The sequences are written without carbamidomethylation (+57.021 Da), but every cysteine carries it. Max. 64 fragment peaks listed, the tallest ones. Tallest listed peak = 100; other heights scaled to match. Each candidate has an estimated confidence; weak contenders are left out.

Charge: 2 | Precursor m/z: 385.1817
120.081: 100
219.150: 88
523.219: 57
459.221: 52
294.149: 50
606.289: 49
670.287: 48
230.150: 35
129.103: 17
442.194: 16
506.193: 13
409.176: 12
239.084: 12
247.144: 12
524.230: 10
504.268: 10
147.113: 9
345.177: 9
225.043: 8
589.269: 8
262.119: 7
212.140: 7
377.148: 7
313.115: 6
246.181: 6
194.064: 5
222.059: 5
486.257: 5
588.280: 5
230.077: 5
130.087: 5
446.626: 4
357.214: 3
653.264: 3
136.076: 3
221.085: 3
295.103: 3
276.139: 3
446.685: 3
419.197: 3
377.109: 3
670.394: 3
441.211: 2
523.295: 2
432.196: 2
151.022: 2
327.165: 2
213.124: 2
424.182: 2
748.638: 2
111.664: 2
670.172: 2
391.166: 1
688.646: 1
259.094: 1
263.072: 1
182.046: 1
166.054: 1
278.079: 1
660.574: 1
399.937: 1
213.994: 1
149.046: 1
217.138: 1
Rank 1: VFNDM[Oxidation]K (prob. 0.99)
Mods: oxidation on M5
Molecular formula: C33H52N8O11S
Explained intensity: 78%
Backbone bonds with an ion: 5 of 5
Precursor neutral mass: 768.349 Da
Assigned peaks:
120.081: 100 imm F
219.150: 88 a2+
523.219: 57 y4+
459.221: 52 y4-CH4SO+
294.149: 50 y2+
606.289: 49 y5-CH4SO+
670.287: 48 y5+
230.150: 35 y2-CH4SO+
129.103: 17 y1-H2O+
442.194: 16 ?
506.193: 13 y4-NH3+
409.176: 12 y3+
239.084: 12 ?
247.144: 12 b2+
524.230: 10 ?
504.268: 10 ?
147.113: 9 y1+
345.177: 9 y3-CH4SO+
225.043: 8 ?
589.269: 8 ?
262.119: 7 int FN
212.140: 7 ?
377.148: 7 int FND
313.115: 6 ?
246.181: 6 ?
194.064: 5 ?
222.059: 5 ?
486.257: 5 ?
588.280: 5 ?
230.077: 5 int ND
130.087: 5 y1-NH3+
446.626: 4 ?
357.214: 3 ?
653.264: 3 y5-NH3+
136.076: 3 ?
221.085: 3 ?
295.103: 3 ?
276.139: 3 y2-H2O+
446.685: 3 ?
419.197: 3 ?
377.109: 3 ?
670.394: 3 ?
441.211: 2 ?
523.295: 2 ?
432.196: 2 ?
151.022: 2 ?
327.165: 2 ?
213.124: 2 ?
424.182: 2 ?
748.638: 2 ?
111.664: 2 ?
670.172: 2 ?
391.166: 1 y3-H2O+
688.646: 1 ?
259.094: 1 ?
263.072: 1 int DM[Oxidation]
182.046: 1 ?
166.054: 1 ?
278.079: 1 ?
660.574: 1 ?
399.937: 1 ?
213.994: 1 ?
149.046: 1 ?
217.138: 1 ?

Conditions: Species: Homo sapiens. Proteins were cut into peptides with trypsin. The peptide ions were fragmented by HCD.